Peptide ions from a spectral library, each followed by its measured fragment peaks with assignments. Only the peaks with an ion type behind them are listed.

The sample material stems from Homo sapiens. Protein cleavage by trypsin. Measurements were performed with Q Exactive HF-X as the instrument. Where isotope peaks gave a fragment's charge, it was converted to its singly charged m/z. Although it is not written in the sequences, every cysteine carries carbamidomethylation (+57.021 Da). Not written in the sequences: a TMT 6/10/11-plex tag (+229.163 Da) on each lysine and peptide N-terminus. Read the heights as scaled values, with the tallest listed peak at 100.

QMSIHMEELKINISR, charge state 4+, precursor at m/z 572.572
2287.275/3 parent;
1685.917/5 b10;
1598.894/16 y11;
1461.834/45 y10;
1444.818/2 y10-NH3;
1330.794/29 y9;
1312.784/5 y9-H2O;
1215.574/4 b8;
1201.750/9 y8;
1183.738/2 y8-H2O;
1086.531/3 b7;
1072.707/8 y7;
959.623/4 y6;
957.488/1 b6;
826.447/16 b5;
798.451/6 a5;
729.438/1 internal EELK;
689.388/29 b4;
671.377/8 b4-H2O;
661.393/11 a4;
602.362/4 y5;
576.303/45 b3;
558.293/10 b3-H2O;
548.308/5 a3;
489.271/15 b2;
471.350/1 internal LK;
461.276/2 a2;
390.134/2 internal MEE;
375.237/1 y3;
358.230/14 b1;
330.235/3 a1;
269.108/5 internal HM;
262.152/2 y2;
261.091/2 internal ME;
251.151/1 internal IH;
245.125/3 y2-NH3;
241.113/1 internal HM-CO;
233.097/1 internal ME-CO;
230.171/25 whole tag;
228.135/2 internal IN;
200.140/1 internal IN-CO;
175.120/13 y1;
158.093/3 y1-NH3;
112.087/2 imm(R-NH3);
110.072/100 imm(H);
104.053/5 imm(M);
102.055/2 imm(E);
101.071/1 imm(Q)
P(correct): 99%

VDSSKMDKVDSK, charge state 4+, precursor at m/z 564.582
2255.315/100 parent;
1927.082/5 y11;
1812.056/10 y10;
1793.013/14 b10;
1280.736/1 y7;
1221.658/13 b7;
1034.664/12 y5;
975.592/2 b5;
677.405/2 y4;
578.336/4 y3;
463.309/19 y2;
444.267/10 b2;
376.277/30 y1;
329.239/4 b1;
301.245/4 a1;
230.171/79 whole tag
P(correct): 99%

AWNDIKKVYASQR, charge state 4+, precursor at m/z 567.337
2266.334/100 parent;
1966.138/15 y12;
1964.165/5 b11;
1936.170/5 a11;
1877.132/9 b10;
1849.136/5 a10;
1806.093/12 b9;
1778.098/5 a9;
1648.972/4 y10-NH3;
1643.031/9 b8;
1615.036/7 a8;
1550.983/46 y9;
1543.959/11 b7;
1515.965/3 a7;
1437.898/4 y8;
1186.702/7 b6;
1080.639/6 y7;
927.678/2 internal IKKV;
829.443/2 b5;
723.380/7 y6;
716.359/37 b4;
624.312/12 y5;
601.332/6 b3;
487.288/6 b2;
461.248/7 y4;
459.294/3 a2;
390.211/4 y3;
303.178/2 y2;
301.208/18 b1;
286.152/3 y2-NH3;
273.213/11 a1;
230.171/54 whole tag;
175.120/32 y1;
159.092/13 imm(W);
158.093/5 y1-NH3;
136.076/5 imm(Y);
112.087/6 imm(R-NH3);
101.071/3 imm(Q)
P(correct): 99%

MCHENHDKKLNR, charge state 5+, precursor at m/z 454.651
1611.937/6 y9;
1593.920/3 y9-H2O;
1482.894/9 y8;
1465.867/2 y8-NH3;
1368.852/4 y7;
1231.793/3 y6;
1116.764/3 y5;
658.302/3 b3;
630.307/14 a3;
521.243/8 b2;
493.247/2 a2;
385.220/2 y3-NH3;
361.211/4 b1;
230.171/27 whole tag;
175.119/20 y1;
158.093/5 y1-NH3;
133.043/4 imm(C(cam));
112.087/3 imm(R-NH3);
110.072/100 imm(H);
102.055/3 imm(E)
P(correct): 99%

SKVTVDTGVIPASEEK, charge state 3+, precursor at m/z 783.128
1458.896/7 b10;
1345.812/48 b9;
1317.816/24 a9;
1246.743/100 b8;
1228.733/10 b8-H2O;
1189.718/11 b7;
1088.673/46 b6;
1002.568/5 y7;
973.648/6 b5;
945.652/4 a5;
889.485/61 y6;
874.577/9 b4;
871.474/4 y6-H2O;
792.431/10 y5;
773.530/4 b3;
721.394/16 y4;
674.462/3 b2;
634.362/5 y3;
505.318/15 y2;
376.276/31 y1;
317.203/3 b1;
230.171/55 whole tag
P(correct): 99%